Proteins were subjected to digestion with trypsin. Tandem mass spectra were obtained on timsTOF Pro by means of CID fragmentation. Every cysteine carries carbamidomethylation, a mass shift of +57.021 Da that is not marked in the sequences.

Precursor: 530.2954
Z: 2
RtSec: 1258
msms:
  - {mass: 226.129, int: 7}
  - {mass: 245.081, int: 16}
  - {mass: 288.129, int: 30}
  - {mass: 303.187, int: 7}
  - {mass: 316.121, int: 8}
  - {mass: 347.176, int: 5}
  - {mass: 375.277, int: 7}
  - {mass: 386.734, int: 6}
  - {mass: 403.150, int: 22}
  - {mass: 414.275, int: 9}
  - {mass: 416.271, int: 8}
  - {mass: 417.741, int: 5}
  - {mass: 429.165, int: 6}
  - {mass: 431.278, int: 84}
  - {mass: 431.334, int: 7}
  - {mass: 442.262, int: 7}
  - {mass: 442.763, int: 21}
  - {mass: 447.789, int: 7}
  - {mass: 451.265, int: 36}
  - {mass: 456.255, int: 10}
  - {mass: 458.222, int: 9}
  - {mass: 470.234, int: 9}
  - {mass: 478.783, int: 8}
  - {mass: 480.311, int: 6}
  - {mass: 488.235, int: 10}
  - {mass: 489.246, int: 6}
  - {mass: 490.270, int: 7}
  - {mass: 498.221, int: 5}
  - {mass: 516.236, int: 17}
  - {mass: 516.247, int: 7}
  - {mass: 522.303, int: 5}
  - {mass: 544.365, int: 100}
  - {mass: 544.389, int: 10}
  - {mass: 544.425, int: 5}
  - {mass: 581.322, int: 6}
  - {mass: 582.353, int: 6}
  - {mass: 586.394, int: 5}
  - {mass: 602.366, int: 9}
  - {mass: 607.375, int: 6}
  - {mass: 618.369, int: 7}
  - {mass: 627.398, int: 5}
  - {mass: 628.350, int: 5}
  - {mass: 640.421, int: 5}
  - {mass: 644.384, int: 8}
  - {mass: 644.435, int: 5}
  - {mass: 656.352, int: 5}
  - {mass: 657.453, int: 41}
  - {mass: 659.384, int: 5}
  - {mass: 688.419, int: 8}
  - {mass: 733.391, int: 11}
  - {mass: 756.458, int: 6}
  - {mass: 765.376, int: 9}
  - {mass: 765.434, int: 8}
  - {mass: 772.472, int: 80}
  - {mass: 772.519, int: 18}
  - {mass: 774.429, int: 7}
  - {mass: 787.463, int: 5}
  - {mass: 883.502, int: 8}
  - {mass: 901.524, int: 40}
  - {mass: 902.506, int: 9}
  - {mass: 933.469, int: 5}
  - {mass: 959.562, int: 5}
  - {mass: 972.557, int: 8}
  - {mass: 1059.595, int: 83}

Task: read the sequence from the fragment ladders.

Precursor m/z = 530.2954, charge = 2+, neutral mass = 1058.576 Da.

y series, read from the C-terminus, beginning at water plus a proton (19.018):
y? 431.278: +412.260 = an unresolved gap
y? 544.365: +113.087 = L/I
y? 657.453: +113.088 = L/I
y? 772.472: +115.019 = D
y? 901.524: +129.052 = E
y? 972.557: +71.033 = A
From the last y ion up to MH+: 87.03 = S

b ladder as read from the N-terminus, with a proton (1.007) as the base:
b? 403.150: +402.143 = an unresolved gap
b? 516.236: +113.086 = L/I

Together the steps give SAEDLL(412.260 Da), with each open stretch written as its mass. Each L may be isoleucine.

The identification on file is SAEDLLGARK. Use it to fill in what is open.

412.260 = GARK (calculated 412.255)
Whole peptide: calculated 1058.572 Da, measured 1058.576.

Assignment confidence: 0.99
Ions assigned:
544.365  y5
431.278  y4
1059.595  prec
772.472  y7
657.453  y6
901.524  y8
451.265  y8²⁺
403.150  b4
516.236  b5
245.081  int(ED)
883.502  y8-H2O
972.557  y9
442.262  y8-H2O²⁺
386.734  y7²⁺
640.421  y6-NH3
498.221  b5-H2O